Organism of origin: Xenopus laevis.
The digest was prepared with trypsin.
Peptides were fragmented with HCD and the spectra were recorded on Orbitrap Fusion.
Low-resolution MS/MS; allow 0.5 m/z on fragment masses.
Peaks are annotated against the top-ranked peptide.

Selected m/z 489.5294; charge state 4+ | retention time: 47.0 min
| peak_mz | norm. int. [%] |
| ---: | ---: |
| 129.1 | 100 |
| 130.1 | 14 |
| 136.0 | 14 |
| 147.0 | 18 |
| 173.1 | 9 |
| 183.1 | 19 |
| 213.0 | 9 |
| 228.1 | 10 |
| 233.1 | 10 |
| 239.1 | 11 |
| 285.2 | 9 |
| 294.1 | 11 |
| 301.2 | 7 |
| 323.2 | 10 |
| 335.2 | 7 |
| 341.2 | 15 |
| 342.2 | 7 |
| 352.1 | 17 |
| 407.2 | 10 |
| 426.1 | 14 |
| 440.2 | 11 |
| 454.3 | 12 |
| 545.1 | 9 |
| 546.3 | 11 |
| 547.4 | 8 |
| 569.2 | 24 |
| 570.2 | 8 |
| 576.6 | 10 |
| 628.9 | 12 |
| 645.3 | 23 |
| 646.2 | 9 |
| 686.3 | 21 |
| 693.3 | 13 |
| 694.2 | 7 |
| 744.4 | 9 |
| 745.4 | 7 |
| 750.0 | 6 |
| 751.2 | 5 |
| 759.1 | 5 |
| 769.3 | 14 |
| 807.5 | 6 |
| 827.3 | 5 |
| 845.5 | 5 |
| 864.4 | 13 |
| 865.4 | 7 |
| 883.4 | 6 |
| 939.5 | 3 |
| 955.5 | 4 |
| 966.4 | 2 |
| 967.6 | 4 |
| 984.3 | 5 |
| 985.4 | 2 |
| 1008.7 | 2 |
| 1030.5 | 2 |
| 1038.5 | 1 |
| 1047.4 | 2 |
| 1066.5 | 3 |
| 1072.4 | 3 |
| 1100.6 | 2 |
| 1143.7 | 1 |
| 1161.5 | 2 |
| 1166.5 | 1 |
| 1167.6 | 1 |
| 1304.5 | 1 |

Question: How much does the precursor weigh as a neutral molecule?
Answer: That works out to 1954.088 Da: (m/z − 1.00728) × 4.

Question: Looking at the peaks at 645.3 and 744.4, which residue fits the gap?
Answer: Measured gap 99.1 versus residue mass 99.1: a match to valine (V).

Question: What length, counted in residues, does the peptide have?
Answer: A total of 17 residues.

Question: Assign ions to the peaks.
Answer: [(129.1, "y_1-H2O"), (147.0, "y_1"), (228.1, "b_2"), (285.2, "b_5 2+"), (294.1, "y_2"), (323.2, "y_5 2+"), (341.2, "b_6 2+"), (407.2, "y_3"), (440.2, "b_4"), (576.6, "y_15 3+"), (628.9, "y_11-H2O 2+"), (645.3, "y_5"), (646.2, "y_5 isotope"), (744.4, "y_6"), (827.3, "y_7-H2O"), (845.5, "y_7"), (864.4, "y_15 2+"), (1161.5, "y_10")]

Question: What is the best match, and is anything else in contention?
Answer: KVPDKLLDSNTVTHLFK (prob. 99%)

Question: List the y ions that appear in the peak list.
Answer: y1, y2, y3, y5, y6, y7, y10 and y15.

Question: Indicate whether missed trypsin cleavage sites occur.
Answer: 2 altogether: after K1 and K5.

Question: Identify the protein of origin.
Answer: Proteasome subunit alpha type (psma6.S, Q5XGL4), residues 55 to 71 (shared; other genes: 1).